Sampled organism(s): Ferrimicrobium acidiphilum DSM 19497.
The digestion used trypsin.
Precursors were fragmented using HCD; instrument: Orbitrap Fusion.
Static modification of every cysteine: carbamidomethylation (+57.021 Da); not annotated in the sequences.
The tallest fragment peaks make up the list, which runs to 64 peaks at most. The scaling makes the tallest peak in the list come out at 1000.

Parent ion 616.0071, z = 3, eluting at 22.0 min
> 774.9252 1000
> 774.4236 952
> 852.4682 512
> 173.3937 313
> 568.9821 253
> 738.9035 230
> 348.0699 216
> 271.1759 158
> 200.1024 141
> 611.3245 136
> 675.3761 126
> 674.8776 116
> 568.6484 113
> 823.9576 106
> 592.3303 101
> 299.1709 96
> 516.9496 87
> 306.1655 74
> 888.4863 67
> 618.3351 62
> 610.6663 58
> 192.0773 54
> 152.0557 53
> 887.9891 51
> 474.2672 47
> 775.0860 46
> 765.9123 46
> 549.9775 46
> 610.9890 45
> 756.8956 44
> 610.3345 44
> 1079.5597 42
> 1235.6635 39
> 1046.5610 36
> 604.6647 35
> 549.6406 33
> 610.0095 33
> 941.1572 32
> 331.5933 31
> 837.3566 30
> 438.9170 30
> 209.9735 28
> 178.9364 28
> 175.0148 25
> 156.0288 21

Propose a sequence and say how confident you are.
AAGVAQLRPGNTVHAVER
How sure: very high, 99%

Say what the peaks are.
y(4) at 474.27, y(5) +H at 611.32, y(5)^2 at 306.17, y(10) at 1079.56, y(12)^2 +LR at 674.88, y(13)^2 +Q at 738.90, y(14)^2 +A at 774.42, y(15)^2 +V at 823.96, y(15)^3 at 549.64, y(16)^2 +G at 852.47, y(16)^3 at 568.65, y(17)^2 +A at 887.99, y(17)^3 at 592.33, b(3) +AAG at 200.10, b(4) +V at 299.17, y(14)-NH3^2 at 765.91, a(4) at 271.18, prec-NH3^3 at 610.33, y(15)^3 isotope at 549.98, prec-NH3^3 isotope at 610.67, y(12)^2 isotope at 675.38, y(14)^2 isotope at 774.93, y(17)^2 isotope at 888.49